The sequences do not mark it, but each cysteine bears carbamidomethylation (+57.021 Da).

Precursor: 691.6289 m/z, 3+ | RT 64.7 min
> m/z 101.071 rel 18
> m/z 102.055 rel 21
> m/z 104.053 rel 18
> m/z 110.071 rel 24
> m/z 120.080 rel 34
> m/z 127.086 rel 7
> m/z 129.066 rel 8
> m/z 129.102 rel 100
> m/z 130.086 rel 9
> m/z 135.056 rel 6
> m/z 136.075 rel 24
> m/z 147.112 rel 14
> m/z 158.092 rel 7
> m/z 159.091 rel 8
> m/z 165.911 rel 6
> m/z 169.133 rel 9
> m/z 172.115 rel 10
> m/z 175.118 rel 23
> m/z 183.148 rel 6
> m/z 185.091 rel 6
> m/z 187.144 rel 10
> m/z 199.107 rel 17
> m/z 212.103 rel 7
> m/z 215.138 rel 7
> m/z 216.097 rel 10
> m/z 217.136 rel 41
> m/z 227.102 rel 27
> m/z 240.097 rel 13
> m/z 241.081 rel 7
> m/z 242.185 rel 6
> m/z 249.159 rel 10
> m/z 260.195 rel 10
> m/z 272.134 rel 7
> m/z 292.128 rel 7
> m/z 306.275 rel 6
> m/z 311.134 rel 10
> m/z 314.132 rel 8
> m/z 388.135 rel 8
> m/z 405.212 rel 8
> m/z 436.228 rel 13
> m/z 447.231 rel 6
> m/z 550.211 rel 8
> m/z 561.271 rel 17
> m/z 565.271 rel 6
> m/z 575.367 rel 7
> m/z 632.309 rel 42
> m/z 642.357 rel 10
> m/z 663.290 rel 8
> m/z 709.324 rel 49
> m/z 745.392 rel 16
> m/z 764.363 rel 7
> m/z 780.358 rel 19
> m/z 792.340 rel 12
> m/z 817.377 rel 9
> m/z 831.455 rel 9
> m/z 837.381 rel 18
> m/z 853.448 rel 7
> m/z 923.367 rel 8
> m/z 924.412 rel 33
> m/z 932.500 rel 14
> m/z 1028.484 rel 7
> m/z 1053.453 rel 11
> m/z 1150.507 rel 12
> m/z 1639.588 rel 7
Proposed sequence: IYQEEEMPESGAGSEFNR
Chance of being right: 90%
Also possible: n/a
Formula: C87H129N23O34S
Monoisotopic mass: 2071.8793 Da
Explained intensity: 41%
Backbone bonds with an ion: 12 of 17
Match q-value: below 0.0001
Neutral mass: 2071.865 Da
Order taken from the database: I1-Q3, G13-S14, F16-N17
Peak identities: imm. Q 101.07; imm. E 102.06; imm. M 104.05; imm. F 120.08; imm. Y 136.08; y1-NH3 158.09; y1 175.12; int. SGA 216.10; a2 249.16; y2-NH3 272.13; int. PES 314.13; int. EEE 388.14; b3 405.21; y3 436.23; int. YQEE 550.21; y4 565.27; b5 663.29; y6 709.32; y7 780.36; b6 792.34; y8 837.38; y9 924.41; y10 1053.45; y11 1150.51
Probable second peptide in the scan: KVWLDPNETNEIANANSR (3+), giving y4 447.23; y5 561.27; y6 632.31; b5 642.36; y7 745.39; b7 853.45

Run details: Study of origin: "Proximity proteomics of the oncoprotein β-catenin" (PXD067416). Derived from Homo sapiens. Experimental condition: strain: HEK293T; material: cells, streptavidin pull-down of biotinylated proteins; treatment: biotin; dose: 500 µM biotin; time: 3 h biotin labelling; medium: DMEM with 10% fetal bovine serum. Proteolysis was carried out with trypsin. Instrument: LTQ Orbitrap Velos; fragmentation: HCD.